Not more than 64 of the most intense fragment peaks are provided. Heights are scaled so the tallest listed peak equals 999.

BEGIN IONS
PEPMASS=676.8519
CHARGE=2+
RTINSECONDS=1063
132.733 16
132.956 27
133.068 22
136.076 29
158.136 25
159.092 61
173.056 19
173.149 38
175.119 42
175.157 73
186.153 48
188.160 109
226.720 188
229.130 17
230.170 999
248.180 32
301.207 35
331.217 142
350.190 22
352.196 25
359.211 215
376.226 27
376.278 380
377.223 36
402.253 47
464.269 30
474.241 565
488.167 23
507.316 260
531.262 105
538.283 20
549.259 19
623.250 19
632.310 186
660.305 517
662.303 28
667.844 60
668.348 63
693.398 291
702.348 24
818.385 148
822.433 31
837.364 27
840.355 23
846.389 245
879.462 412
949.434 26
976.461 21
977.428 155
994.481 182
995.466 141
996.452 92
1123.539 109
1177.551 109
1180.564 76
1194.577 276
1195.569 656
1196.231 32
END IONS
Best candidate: [TMT6plex]-EDGEWMK[TMT6plex] (probable)
Mods: a TMT 6/10/11-plex tag on the N-terminus and a TMT 6/10/11-plex tag on K7 | Calculated monoisotopic mass: 1351.6848 Da | Mass error: +3.3 ppm | Bonds covered: 6 of 6 | Protein: Succinate dehydrogenase [ubiquinone] flavoprotein subunit 1, mitochondrial (SDH1-1, O82663) | Residues whose order the peaks leave open: none
Fragment matches: 376.278 = y(1)+ +K[TMT6plex]; 507.316 = y(2)+ +M; 693.398 = y(3)+ +W; 822.433 = y(4)+ +E; 879.462 = y(5)+ +G; 994.481 = y(6)+ +D; 359.211 = b(1)+ +[TMT6plex]-E; 474.241 = b(2)+ +D; 531.262 = b(3)+ +G; 660.305 = b(4)+ +E; 846.389 = b(5)+ +W; 977.428 = b(6)+ +M; 331.217 = a(1)+; 632.310 = a(4)+; 818.385 = a(5)+; 949.434 = a(6)+; 667.844 = prec-H2O++; 668.348 = prec-NH3++; 173.056 = int. DG; 159.092 = immonium W; 230.170 = whole tag

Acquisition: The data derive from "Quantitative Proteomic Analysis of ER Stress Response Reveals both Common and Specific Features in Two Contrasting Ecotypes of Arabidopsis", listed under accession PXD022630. Sample from Arabidopsis thaliana. Experimental condition: material: whole seedlings. Digested with trypsin. Tandem mass spectra were obtained on Q Exactive by means of HCD fragmentation.